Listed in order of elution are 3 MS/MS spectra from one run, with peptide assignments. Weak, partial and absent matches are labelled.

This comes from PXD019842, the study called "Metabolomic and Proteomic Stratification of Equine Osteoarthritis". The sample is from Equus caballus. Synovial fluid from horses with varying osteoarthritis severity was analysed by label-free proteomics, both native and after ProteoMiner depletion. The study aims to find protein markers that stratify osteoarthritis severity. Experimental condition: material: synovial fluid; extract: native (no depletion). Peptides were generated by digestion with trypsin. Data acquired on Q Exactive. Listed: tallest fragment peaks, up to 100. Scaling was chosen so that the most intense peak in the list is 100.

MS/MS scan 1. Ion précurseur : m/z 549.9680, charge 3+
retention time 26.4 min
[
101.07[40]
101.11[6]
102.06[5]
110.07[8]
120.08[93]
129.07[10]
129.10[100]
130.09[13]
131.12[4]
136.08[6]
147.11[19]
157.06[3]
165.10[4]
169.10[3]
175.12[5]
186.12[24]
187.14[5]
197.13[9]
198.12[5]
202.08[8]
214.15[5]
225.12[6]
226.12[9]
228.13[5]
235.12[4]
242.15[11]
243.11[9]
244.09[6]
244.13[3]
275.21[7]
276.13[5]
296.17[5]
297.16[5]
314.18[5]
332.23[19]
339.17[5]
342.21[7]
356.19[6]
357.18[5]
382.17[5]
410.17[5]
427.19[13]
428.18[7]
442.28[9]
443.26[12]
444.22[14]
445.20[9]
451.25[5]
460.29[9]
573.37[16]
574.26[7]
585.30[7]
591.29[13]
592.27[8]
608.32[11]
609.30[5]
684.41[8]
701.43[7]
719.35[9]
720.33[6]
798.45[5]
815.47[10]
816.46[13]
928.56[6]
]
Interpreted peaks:
147.11  y1
275.21  y2
332.23  y3
460.29  y4
573.37  y5
701.43  y6
815.47  y7
928.56  y8
445.20  b4
592.27  b5
720.33  b6
129.10  y1-H2O
130.09  y1-NH3
442.28  y4-H2O
443.26  y4-NH3
684.41  y6-NH3
798.45  y7-NH3
226.12  b2-NH3
427.19  b4-H2O
428.18  b4-NH3
574.26  b5-H2O
101.11  a1
186.12  int GK
202.08  int NS
214.15  int QL-CO
228.13  int LN
242.15  int QL
243.11  int NQ
276.13  int FQ
314.18  int QGK
356.19  int QLN
101.07  imm(Q)
120.08  imm(F)
Proposed sequence: KNSN[+0.9840]FQLNQLQGKK (confidence 55%) or KN[+0.9840]SNFQLNQLQGKK (confidence 25%) or KNSNFQ[+0.9840]LNQLQGKK (confidence 10%) or KNSNFQLN[+0.9840]QLQGKK (confidence 5%)
Positional isomers that this scan does not fully resolve.

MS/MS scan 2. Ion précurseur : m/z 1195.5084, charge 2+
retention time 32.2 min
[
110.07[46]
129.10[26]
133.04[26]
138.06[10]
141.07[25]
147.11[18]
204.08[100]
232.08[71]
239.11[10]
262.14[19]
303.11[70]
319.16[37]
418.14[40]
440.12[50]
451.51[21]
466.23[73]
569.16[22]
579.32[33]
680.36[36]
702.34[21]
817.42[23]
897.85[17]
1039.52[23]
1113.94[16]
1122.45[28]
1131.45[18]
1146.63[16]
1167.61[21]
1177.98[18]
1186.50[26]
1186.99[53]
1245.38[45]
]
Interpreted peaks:
147.11  y1
262.14  y2
319.16  y3
466.23  y4
579.32  y5
680.36  y6
817.42  y7
232.08  b2
303.11  b3
440.12  b4
569.16  b5
1245.38  b11
1122.45  b20²⁺
129.10  y1-H2O
1113.94  b20-NH3²⁺
133.04  a1
204.08  a2
1186.50  parent-H2O²⁺
1186.99  parent-NH3²⁺
239.11  int HT
110.07  imm(H)
Proposed sequence: C[+57.0215]AADESAENC[+57.0215]DKSLHTLFGDK, carrying a sodium ion in place of a proton (+21.982 Da) at an undetermined site (confidence 90%)
Source protein: Albumin (ALB, P35747)

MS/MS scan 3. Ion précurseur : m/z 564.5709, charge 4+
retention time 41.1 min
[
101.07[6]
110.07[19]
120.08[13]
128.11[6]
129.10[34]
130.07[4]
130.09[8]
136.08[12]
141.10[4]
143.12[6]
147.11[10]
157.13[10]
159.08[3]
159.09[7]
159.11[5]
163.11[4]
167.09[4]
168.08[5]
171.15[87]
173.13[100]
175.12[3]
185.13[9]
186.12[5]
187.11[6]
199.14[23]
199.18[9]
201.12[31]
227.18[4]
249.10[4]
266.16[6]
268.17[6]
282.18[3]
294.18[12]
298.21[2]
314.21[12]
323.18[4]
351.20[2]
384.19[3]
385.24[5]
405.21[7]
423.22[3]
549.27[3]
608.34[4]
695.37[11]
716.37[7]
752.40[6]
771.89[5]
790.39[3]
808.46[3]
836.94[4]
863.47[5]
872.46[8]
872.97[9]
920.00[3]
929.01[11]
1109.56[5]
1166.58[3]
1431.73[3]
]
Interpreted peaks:
147.11  y1
294.18  y2
423.22  y3
608.34  y5
695.37  y6
808.46  y7
1109.56  y9
1431.73  y11
716.37  y11²⁺
836.94  y13²⁺
872.46  y14²⁺
929.01  y15²⁺
199.14  b2
129.10  y1-H2O
130.09  y1-NH3
405.21  y3-H2O
771.89  y12-NH3²⁺
863.47  y14-H2O²⁺
920.00  y15-H2O²⁺
268.17  b3-H2O
171.15  a2
157.13  int LA-CO
159.11  int VS-CO
173.13  int SI-CO
185.13  int LA
186.12  int GK
187.11  int VS
199.18  int IL-CO
201.12  int SI
227.18  int IL
298.21  int ILA
314.21  int SIL
323.18  int H[+57.0215]K
385.24  int SILA
101.07  imm(Q)
110.07  imm(H)
120.08  imm(F)
159.09  imm(W)
872.97  y14²⁺ M+1
Proposed sequence: VVSILAIQH[+57.0215]KDWLSGKEFK (confidence 45%) or VVSILAIQHK[+57.0215]DWLSGKEFK (confidence 20%) or VVSILAIQHKD[+57.0215]WLSGKEFK (confidence 10%)
Positional isomers that this scan does not fully resolve.